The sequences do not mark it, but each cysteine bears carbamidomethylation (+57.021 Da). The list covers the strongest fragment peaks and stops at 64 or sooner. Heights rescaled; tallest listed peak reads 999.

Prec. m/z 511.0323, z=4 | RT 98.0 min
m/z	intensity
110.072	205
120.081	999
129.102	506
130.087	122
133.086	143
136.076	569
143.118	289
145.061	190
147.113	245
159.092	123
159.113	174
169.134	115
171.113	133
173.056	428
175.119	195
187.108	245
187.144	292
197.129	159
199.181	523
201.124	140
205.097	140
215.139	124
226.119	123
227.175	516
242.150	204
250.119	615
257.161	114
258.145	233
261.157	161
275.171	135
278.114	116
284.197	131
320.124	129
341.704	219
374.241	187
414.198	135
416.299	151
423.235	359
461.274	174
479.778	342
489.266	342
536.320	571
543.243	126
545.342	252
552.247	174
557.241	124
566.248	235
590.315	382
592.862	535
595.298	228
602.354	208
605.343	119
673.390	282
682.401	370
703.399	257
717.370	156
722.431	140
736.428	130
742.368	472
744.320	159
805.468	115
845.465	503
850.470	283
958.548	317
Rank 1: IQGDASDGIILIYHEIRK (99%)
Precursor mass error: -0.1 ppm
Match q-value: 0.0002
Species: Tenebrio molitor
Observed mass: 2040.100 Da
Peak assignments: imm(H) 110.07 | y1-H2O 129.10 | y1-NH3 130.09 | imm(Y) 136.08 | y1 147.11 | b2 242.15 | int(GII) 284.20 | y5^2+ 341.70 | b4 414.20 | y3 416.30 | y6^2+ 423.24 | y7^2+ 479.78 | y8^2+ 536.32 | y4 545.34 | y9^2+ 592.86 | y5 682.40 | b8 744.32 | y6 845.47 | y7 958.55
Likely interfering peptide: DKNDWHTSFLQALDVQK/4 at m/z 512.01, with y2 275.17 | y3 374.24 | y4 489.27 | y5 602.35 | y6 673.39

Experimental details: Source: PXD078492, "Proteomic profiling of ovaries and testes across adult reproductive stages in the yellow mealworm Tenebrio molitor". Sample source (organism): Tenebrio molitor. The sample: material: ovary; time: 1 days post-eclosion. Digested with trypsin. Fragmentation: HCD; instrument: Q Exactive HF.